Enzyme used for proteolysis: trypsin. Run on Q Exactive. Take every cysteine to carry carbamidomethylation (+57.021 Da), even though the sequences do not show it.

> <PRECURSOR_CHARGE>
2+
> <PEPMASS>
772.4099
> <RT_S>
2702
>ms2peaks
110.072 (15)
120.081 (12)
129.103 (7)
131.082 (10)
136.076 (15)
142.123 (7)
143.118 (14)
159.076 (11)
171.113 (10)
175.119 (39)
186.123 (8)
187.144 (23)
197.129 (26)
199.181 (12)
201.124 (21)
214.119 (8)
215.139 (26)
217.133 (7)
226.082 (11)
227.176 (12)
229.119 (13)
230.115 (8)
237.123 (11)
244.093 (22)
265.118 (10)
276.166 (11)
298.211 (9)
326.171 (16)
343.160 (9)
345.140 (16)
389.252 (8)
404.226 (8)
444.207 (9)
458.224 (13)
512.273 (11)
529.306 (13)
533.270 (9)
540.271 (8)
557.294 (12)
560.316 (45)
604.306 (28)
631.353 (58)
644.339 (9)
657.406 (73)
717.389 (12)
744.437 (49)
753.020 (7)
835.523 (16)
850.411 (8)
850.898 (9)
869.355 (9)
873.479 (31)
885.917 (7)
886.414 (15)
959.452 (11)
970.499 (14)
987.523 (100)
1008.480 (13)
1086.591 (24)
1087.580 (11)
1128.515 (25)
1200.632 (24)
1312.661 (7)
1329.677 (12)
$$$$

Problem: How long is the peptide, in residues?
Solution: Number of residues: 14.

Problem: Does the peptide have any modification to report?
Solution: No modifications to list.

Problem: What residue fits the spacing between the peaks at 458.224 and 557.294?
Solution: The gap is 99.070, which matches valine (V), residue mass 99.068.

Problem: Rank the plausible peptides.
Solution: LTENVNELAGNLTR
Est. probability: 0.99
Close rivals: none

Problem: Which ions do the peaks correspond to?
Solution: y1 at 175.119, int NV-CO at 186.123, a2 at 187.144, b2-H2O at 197.129, int NV at 214.119, b2 at 215.139, int EN-H2O at 226.082, int EN at 244.093, y2 at 276.166, b3-H2O at 326.171, int ENV at 343.160, int TEN at 345.140, y3 at 389.252, int TENV at 444.207, b4 at 458.224, b5-NH3 at 540.271, b5 at 557.294, y5 at 560.316, y6 at 631.353, y7 at 744.437, y8 at 873.479, y9-NH3 at 970.499, y9 at 987.523, y10 at 1086.591, y11 at 1200.632, y12-NH3 at 1312.661, y12 at 1329.677

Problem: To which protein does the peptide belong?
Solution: Circadian input-output histidine kinase CikA (FRAAL6455, Q0RBV2), residues 598 to 611.

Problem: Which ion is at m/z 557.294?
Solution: The peak at m/z 557.294 belongs to b5, i.e. the first 5 residues (LTENV), charge 1+.

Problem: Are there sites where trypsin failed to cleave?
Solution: Zero missed sites.

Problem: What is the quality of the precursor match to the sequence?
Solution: The deviation from the calculated m/z of 772.4074 is +3.3 ppm.